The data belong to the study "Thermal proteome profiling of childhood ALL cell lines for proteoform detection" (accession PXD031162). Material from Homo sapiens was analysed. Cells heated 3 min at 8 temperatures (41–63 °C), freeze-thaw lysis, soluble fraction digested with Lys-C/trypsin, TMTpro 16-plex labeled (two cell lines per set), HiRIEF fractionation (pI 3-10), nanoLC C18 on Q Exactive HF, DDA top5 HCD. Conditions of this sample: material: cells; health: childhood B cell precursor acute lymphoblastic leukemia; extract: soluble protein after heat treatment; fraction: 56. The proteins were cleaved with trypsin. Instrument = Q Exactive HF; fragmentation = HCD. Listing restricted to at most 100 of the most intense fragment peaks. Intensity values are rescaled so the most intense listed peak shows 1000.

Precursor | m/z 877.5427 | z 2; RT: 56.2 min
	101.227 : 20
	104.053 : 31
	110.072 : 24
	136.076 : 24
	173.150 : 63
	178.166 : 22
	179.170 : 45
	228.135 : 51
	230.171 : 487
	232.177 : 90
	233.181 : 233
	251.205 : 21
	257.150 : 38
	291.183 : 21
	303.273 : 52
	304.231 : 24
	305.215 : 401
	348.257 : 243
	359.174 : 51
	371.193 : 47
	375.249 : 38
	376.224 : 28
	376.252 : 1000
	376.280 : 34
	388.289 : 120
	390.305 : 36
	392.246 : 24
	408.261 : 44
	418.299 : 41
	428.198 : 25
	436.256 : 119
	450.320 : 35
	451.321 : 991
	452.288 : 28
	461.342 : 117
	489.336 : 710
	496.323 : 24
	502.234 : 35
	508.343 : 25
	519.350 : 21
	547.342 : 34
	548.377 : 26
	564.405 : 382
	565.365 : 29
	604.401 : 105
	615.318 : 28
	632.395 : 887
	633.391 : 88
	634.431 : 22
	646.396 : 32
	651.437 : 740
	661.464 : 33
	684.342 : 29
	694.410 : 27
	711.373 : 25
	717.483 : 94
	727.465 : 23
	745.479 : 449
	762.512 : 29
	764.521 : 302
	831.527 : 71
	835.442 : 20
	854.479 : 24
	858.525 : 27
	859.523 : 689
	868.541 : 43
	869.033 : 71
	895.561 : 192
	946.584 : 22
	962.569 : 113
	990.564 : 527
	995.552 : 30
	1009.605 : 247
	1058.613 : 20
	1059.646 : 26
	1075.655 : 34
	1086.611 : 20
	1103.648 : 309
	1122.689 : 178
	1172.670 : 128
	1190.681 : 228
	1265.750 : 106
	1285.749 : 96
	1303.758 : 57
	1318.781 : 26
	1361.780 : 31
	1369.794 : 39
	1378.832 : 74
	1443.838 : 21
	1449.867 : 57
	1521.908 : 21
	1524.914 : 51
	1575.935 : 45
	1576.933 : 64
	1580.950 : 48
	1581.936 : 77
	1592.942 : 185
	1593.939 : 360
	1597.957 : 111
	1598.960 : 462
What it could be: {"[TMTpro]-ALE[Methyl]LNMLSLK[TMTpro]": "very likely, 90%"}
PTMs: a TMTpro tag on the N-terminus, methylation on E3 and a TMTpro tag on K10
Error: +2.3 ppm
Intensity explained: 72%
Backbone bonds with an ion: 9 of 9
Measured neutral mass: 1753.071 Da
Fragment matches:
451.321 y1
564.405 y2
651.437 y3
764.521 y4
895.561 y5
1009.605 y6
1122.689 y7
1265.750 y8
1378.832 y9
376.252 b1
489.336 b2
632.395 b3
745.479 b4
859.523 b5
990.564 b6
1103.648 b7
1190.681 b8
1303.758 b9
727.465 b4-H2O
1086.611 b7-NH3
1172.670 b8-H2O
1285.749 b9-H2O
348.257 a1
461.342 a2
604.401 a3
717.483 a4
831.527 a5
962.569 a6
1075.655 a7
868.541 parent-H2O^2
869.033 parent-NH3^2
228.135 int LN
257.150 int LE[Methyl]
359.174 int LNM
371.193 int E[Methyl]LN
502.234 int E[Methyl]LNM
104.053 imm(M)
305.215 intact tag